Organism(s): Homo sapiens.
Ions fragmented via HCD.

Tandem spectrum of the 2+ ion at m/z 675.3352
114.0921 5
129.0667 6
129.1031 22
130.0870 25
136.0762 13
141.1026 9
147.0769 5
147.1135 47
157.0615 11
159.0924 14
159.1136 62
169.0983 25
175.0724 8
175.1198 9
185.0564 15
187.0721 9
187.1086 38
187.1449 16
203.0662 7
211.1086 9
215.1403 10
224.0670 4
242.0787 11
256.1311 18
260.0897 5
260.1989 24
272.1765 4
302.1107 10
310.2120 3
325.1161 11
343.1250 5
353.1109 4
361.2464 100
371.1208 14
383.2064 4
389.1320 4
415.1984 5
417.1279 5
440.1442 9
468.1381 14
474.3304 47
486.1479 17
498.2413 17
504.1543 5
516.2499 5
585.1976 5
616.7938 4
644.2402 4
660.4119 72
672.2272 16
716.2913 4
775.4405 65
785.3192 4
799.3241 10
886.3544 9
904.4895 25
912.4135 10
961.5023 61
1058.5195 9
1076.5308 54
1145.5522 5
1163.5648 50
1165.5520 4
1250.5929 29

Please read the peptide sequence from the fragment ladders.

Since the precursor at m/z 675.3352 has charge 2+, its neutral mass is 1348.656 Da.

Start at 19.018 (water plus a proton) and follow the y series from the C-terminus:
y1 147.1135: +128.0957 = K
y2 260.1989: +113.0854 = L/I
y3 361.2464: +101.0475 = T
y4 474.3304: +113.0840 = L/I
y5 660.4119: +186.0815 = W
y6 775.4405: +115.0286 = D
y7 904.4895: +129.0490 = E
y8 961.5023: +57.0128 = G
y9 1076.5308: +115.0285 = tentatively D
y10 1163.5648: +87.0340 = S
y11 1250.5929: +87.0281 = S
The gap from the last y ion to the whole peptide (MH+) is 99.07, which corresponds to V

These steps get as far as VSS<115.0285>GEDWLTLK, leaving the gaps open. L = Leu or Ile.

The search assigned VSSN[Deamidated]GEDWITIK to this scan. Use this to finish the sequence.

The gap of 115.0285 is N[Deamidated], calculated 115.027.
The whole peptide comes to 1348.651 Da, against 1348.656 measured.

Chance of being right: 99%
Annotation:
y1: 147.1135
y2: 260.1989
y3: 361.2464
y4: 474.3304
y5: 660.4119
y6: 775.4405
y7: 904.4895
y8: 961.5023
y9: 1076.5308
y10: 1163.5648
y11: 1250.5929
b2: 187.1086
y1-H2O: 129.1031
y1-NH3: 130.0870
y9-H2O: 1058.5195
y10-H2O: 1145.5522
y11-H2O(2+): 616.7938
b2-H2O: 169.0983
b3-H2O: 256.1311
a2: 159.1136
int(SS-CO): 147.0769
int(SS-H2O): 157.0615
int(SS): 175.0724
int(SN[Deamidated]-H2O): 185.0564
int(GE): 187.0721
int(IT-CO): 187.1449
int(SN[Deamidated]): 203.0662
int(IT): 215.1403
int(SN[Deamidated]G-H2O): 242.0787
int(SN[Deamidated]G): 260.0897
int(SN[Deamidated]GE): 389.1320
int(DWI): 415.1984
int(N[Deamidated]GED): 417.1279
int(DWIT): 516.2499
immonium W: 159.0924